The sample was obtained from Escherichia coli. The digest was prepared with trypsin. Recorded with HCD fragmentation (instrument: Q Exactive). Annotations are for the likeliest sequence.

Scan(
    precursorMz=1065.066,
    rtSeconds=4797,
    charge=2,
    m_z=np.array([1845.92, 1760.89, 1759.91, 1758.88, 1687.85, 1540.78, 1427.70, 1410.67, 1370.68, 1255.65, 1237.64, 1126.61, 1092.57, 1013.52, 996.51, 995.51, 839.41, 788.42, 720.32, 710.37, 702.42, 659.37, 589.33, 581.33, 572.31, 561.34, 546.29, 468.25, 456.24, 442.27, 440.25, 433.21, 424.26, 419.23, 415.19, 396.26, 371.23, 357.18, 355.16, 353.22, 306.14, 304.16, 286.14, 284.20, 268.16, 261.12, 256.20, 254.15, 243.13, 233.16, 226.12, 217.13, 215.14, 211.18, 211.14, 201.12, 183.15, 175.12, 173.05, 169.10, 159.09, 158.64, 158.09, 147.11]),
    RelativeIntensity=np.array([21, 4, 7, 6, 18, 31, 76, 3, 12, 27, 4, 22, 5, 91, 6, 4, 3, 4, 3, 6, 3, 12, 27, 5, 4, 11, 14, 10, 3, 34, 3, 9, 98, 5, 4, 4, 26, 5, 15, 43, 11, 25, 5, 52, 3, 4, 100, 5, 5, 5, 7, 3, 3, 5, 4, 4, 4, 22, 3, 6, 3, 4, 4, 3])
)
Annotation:
m/z 256.20: a2
m/z 424.26: b4-H2O
m/z 1013.52: y8
m/z 1427.70: y12
m/z 284.20: b2
m/z 353.22: b3-H2O
m/z 442.27: b4
m/z 1540.78: y13
m/z 589.33: b5
m/z 1255.65: y10
m/z 371.23: b3
m/z 304.16: y2
m/z 175.12: y1
m/z 1126.61: y9
m/z 1845.92: y16
m/z 1687.85: y14
m/z 355.16: int(PQE)
m/z 546.29: y4
m/z 659.37: y5
m/z 1370.68: y11
m/z 306.14: int(SAF)
m/z 561.34: a5
m/z 468.25: int(EIPQ)
m/z 433.21: y3
m/z 226.12: int(PQ)
m/z 1758.88: y15
m/z 710.37: int(PQEILE)
m/z 286.14: int(IGD)
m/z 581.33: int(PQEIL)
m/z 243.13: int(EI)
m/z 419.23: int(LSAF)
m/z 788.42: y6
m/z 995.51: y8-H2O
m/z 1237.64: y10-H2O
m/z 158.09: y1-NH3
m/z 201.12: int(LS)
m/z 211.14: int(IP)
m/z 183.15: int(IP-CO)
m/z 1410.67: y12-NH3
m/z 702.42: b6
m/z 173.05: int(GD)
m/z 215.14: int(EI-CO)
Match: (+57.02)-ILSAFIGDEIPQEILEER (likely)
Neutral mass: 2128.117 Da